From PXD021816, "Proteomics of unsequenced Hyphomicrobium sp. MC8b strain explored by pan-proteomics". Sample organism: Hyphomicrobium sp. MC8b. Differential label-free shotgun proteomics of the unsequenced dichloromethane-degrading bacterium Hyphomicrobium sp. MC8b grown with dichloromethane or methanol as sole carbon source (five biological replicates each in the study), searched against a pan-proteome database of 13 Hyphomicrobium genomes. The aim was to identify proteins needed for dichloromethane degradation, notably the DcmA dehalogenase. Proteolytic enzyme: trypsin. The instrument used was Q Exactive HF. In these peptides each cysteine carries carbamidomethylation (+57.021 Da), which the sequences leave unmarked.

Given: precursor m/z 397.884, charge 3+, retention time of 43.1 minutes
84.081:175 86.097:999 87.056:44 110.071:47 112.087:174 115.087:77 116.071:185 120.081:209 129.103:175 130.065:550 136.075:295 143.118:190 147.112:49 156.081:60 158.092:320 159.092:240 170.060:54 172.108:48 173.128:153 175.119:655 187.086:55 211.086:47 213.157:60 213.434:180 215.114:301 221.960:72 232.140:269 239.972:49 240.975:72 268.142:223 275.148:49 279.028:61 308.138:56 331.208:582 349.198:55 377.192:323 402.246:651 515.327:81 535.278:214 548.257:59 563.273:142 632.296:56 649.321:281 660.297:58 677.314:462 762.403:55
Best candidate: RYGWNLAVGR
Est. probability: 0.99
Close rivals: none in contention
PTMs: none | Monoisotopic mass: 1190.6309 Da | Explained intensity: 66% | Cleavages seen: 7 of 9 | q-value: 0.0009 | Stretches of unproven order: R1-G3
Marked peaks: {"imm. L/I": 86.097, "imm. N": 87.056, "imm. R-NH3": 112.087, "imm. Y": 136.075, "y1-NH3": 158.092, "imm. W": 159.092, "y1": 175.119, "y2-NH3": 215.114, "y2": 232.140, "y3": 331.208, "a3": 349.198, "b3": 377.192, "y4": 402.246, "y5": 515.327, "a4": 535.278, "b4": 563.273, "a5": 649.321, "b5": 677.314}